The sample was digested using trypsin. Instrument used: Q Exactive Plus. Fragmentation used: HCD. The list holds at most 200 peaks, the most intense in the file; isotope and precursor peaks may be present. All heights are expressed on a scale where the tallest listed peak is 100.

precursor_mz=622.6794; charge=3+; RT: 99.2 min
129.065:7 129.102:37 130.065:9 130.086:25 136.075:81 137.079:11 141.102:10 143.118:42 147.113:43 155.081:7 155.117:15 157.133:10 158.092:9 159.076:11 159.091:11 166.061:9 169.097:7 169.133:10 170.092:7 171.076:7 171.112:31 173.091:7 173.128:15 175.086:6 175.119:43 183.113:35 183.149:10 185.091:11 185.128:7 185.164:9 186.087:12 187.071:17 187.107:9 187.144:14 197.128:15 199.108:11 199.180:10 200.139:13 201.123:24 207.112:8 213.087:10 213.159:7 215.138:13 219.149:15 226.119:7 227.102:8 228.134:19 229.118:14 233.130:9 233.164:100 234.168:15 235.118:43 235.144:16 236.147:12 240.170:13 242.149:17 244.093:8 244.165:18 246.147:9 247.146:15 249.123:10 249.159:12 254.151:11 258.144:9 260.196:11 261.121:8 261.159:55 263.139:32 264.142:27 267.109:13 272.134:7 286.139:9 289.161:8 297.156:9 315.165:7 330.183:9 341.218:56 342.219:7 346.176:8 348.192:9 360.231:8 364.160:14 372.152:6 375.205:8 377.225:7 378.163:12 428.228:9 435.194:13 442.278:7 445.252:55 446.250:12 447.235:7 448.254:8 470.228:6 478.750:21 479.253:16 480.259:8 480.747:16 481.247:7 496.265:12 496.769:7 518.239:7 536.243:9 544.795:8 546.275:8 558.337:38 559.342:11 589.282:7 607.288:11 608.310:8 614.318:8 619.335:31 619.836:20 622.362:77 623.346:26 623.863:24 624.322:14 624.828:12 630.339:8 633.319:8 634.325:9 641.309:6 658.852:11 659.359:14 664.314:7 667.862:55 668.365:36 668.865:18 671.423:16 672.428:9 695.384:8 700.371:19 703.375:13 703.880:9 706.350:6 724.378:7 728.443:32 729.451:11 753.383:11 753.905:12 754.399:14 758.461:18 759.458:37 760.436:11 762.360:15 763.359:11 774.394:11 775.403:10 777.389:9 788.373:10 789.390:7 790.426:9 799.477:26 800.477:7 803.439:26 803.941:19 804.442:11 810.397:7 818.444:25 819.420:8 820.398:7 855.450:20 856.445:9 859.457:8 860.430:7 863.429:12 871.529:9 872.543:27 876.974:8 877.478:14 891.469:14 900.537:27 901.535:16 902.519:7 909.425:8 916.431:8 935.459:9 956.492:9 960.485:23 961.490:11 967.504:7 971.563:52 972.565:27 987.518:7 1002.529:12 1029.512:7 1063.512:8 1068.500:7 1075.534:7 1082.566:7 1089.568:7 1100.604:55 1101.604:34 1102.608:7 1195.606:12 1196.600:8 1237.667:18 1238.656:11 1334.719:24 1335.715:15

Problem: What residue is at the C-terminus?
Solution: Arginine, i.e. R.

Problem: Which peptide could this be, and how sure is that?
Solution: IFVTAPHEATAGIIGVNR
Confidence: confident

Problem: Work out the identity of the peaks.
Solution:
158.092,y1-NH3
175.119,y1
233.164,a2
234.168,a2 13C
242.149,int. AGI
261.159,b2
272.134,y2-NH3
289.161,y2
330.183,int. FVT-H2O
341.218,int. GIIG
342.219,int. GIIG 13C
348.192,int. FVT
360.231,b3
364.160,int. PHE
428.228,y4-NH3
445.252,y4
446.250,y4 13C
536.243,int. PHEAT
558.337,y5
559.342,y5 13C
619.335,y12++
619.836,y12++ 13C
658.852,y13-H2O++
659.359,y13-H2O++ 13C
667.862,y13++
668.365,y13++ 13C
668.865,y13++ 13C2
671.423,y6
672.428,y6 13C
703.375,y14++
703.880,y14++ 13C
728.443,y7
729.451,y7 13C
753.905,y15++
799.477,y8
800.477,y8 13C
803.439,y16++
803.941,y16++ 13C
804.442,y16++ 13C2
876.974,y17++
877.478,y17++ 13C
900.537,y9
901.535,y9 13C
971.563,y10
972.565,y10 13C
1100.604,y11
1101.604,y11 13C
1102.608,y11 13C2
1195.606,b12
1196.600,b12 13C
1237.667,y12
1334.719,y13
1335.715,y13 13C